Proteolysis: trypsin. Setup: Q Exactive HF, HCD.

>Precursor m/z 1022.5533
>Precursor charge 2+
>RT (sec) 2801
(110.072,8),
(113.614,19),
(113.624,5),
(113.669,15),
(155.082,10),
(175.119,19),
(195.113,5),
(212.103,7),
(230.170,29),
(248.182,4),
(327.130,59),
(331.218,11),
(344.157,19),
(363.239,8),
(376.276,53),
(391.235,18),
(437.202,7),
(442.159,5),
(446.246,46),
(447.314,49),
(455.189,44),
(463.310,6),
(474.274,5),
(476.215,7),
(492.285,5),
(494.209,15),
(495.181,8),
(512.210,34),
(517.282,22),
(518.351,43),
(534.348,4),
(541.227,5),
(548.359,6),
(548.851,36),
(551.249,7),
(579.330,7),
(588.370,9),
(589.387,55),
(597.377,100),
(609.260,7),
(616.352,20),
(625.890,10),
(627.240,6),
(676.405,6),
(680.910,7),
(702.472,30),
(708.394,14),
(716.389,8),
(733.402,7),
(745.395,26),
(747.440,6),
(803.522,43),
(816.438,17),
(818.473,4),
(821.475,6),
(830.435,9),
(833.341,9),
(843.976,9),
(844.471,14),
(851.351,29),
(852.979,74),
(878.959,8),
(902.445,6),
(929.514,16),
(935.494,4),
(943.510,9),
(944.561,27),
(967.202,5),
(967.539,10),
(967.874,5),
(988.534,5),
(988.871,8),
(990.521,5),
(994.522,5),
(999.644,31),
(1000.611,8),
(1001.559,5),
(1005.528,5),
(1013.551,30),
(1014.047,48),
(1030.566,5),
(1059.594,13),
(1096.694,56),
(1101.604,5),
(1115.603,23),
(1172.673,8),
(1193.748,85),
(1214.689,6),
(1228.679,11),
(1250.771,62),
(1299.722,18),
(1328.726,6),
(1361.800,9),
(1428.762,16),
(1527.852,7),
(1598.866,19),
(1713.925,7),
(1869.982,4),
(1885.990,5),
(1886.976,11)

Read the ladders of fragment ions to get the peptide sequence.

The precursor appears at m/z 1022.5533 with charge 2+; its neutral mass is 2043.092 Da.

From a start of water plus a proton (19.018), the y ions read from the C-terminal end:
y1 175.119: +156.101 = R
y(n) 579.330: +404.211 = an unresolved gap
y(n) 716.389: +137.059 = H
y(n) 830.435: +114.046 = N
y(n) 943.510: +113.075 = L/I
y(n) 1115.603: +172.093 = tentatively A + T, order unknown
y(n) 1228.679: +113.076 = L/I
y(n) 1299.722: +71.043 = A
y(n) 1428.762: +129.040 = E
y(n) 1598.866: +170.104 = tentatively A + V, or G + L/I, order unknown
Beyond the last y ion, up to the whole peptide (MH+): 445.23 = tentatively D + T, or E + S, after taking off the terminal +229.16, order unknown

We read the b series from the N-terminus, starting from a proton (1.007):
b1 331.218: +330.211 = T with the terminal +229.16
b2 446.246: +115.028 = D
b3 517.282: +71.036 = A
b4 616.352: +99.070 = V
b5 745.395: +129.043 = E
b6 816.438: +71.043 = A
b7 929.514: +113.076 = L/I
b8 1030.566: +101.052 = T
b9 1101.604: +71.038 = A
b10 1214.689: +113.085 = L/I
b11 1328.726: +114.037 = N
b(n) 1869.982: +541.256 = an unresolved gap
Subtracting water and the last b ion from MH+: 156.11 = R

Reading, N- to C-terminus: (+229.16)-TDAVEALTALNH<404.211>R (unresolved stretches are given as masses). L stands for leucine or isoleucine, which have the same mass.

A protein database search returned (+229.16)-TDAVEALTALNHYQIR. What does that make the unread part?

The gap of 404.211 is YQI, calculated 404.206.
The whole peptide comes to 2043.095 Da, against 2043.092 measured.

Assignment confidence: 0.99
Annotated peaks:
1014.047 → p-NH3++
446.246 → b2+
1013.551 → p-H2O++
230.170 → whole tag
745.395 → b5+
1115.603 → y9+
517.282 → b3+
616.352 → b4+
175.119 → y1+
1598.866 → y14+
1299.722 → y11+
816.438 → b6+
1428.762 → y12+
929.514 → b7+
1228.679 → y10+
331.218 → b1+
943.510 → y7+
830.435 → y6+
110.072 → Imm-H
878.959 → b14++
716.389 → y5+
1527.852 → y13+
579.330 → y4+
1713.925 → y15+
733.402 → b12++
1214.689 → b10+
1328.726 → b11+
1101.604 → b9+
1030.566 → b8+
1869.982 → b15+
935.494 → b15++